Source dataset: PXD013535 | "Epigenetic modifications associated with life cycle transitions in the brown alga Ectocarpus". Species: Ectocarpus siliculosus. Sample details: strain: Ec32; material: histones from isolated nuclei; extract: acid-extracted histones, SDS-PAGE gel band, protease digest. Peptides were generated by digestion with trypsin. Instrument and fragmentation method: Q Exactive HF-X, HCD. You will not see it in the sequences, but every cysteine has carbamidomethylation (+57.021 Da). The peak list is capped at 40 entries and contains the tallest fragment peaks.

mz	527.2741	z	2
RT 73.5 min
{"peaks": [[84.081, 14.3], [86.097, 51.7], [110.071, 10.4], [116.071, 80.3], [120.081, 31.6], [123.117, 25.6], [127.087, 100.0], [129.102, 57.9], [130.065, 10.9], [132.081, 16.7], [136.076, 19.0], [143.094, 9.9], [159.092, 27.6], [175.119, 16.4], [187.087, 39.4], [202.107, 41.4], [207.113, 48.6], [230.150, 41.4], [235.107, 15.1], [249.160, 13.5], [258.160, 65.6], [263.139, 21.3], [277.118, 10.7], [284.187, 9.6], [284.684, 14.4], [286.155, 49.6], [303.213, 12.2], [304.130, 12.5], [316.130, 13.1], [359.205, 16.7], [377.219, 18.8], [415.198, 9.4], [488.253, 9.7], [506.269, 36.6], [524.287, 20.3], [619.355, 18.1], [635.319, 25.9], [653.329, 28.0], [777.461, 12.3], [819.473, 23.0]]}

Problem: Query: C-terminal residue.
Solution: It is proline (P).

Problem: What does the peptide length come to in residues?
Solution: Residue count: 8.

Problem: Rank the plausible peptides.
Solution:
#1 VWEFTKFP (0.95)

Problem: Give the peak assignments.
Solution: 84.08 = imm(K-NH3); 116.07 = y1; 120.08 = imm(F); 159.09 = imm(W); 258.16 = a2; 263.14 = y2; 286.16 = b2; 359.21 = FTK-H2O internal; 377.22 = FTK internal; 415.20 = b3; 524.29 = FTKF internal

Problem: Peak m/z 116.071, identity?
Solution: m/z 116.071 is due to y1, that is, the last residue (P), charge 1+.

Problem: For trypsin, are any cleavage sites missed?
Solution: The peptide has 1, after K6.

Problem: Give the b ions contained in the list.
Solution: b2 and b3.